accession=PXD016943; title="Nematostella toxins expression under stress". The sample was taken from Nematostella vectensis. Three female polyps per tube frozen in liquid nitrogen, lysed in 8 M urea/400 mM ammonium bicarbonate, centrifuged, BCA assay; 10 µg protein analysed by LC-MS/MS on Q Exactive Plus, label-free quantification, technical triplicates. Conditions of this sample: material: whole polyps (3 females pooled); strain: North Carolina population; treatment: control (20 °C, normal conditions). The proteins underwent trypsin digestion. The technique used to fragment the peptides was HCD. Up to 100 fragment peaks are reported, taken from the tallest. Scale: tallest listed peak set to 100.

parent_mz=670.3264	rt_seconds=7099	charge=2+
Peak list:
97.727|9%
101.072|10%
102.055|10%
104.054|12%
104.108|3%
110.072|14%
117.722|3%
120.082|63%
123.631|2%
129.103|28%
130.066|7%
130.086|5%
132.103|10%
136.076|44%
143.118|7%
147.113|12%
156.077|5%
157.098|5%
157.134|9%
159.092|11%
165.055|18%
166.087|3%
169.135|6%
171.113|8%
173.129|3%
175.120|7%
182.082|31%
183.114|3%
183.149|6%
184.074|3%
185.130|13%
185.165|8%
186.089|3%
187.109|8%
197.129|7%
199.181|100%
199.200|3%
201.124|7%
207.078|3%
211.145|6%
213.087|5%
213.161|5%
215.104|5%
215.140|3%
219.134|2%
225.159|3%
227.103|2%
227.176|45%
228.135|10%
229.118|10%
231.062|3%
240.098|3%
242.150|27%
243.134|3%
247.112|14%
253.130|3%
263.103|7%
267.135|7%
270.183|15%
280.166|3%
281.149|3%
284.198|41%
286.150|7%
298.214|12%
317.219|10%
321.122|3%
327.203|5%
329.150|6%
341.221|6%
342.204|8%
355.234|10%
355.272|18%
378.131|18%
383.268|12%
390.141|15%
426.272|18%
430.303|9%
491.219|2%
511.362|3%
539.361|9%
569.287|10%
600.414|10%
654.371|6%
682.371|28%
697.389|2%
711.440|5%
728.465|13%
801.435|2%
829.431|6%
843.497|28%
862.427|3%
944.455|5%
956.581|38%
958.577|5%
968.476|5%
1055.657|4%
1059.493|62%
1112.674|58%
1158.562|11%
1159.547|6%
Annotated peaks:
120.082: immonium F
1059.493: b8
136.076: immonium Y
182.082: y1
682.371: b5
378.131: internal-FDD
1158.562: b9
159.092: immonium W
102.055: immonium E
569.287: b4
286.150: b2
829.431: b6
654.371: a5
944.455: b7
281.149: y2
491.219: internal-LFDD
Possible identities:
1) REPWLFDDVY	99%
Modifications: none; Calculated mass: 1338.6245 Da; Precursor mass error: +10.3 ppm; Backbone bonds with an ion: 7 of 9; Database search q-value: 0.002; Source protein: Glucosidase II subunit alpha (NEMVEDRAFT_v1g238696, A7RJ81); Protein's organism: Nematostella vectensis; Measured neutral mass: 1338.638 Da; Residues whose order the peaks leave open: R1-E2, P3-W4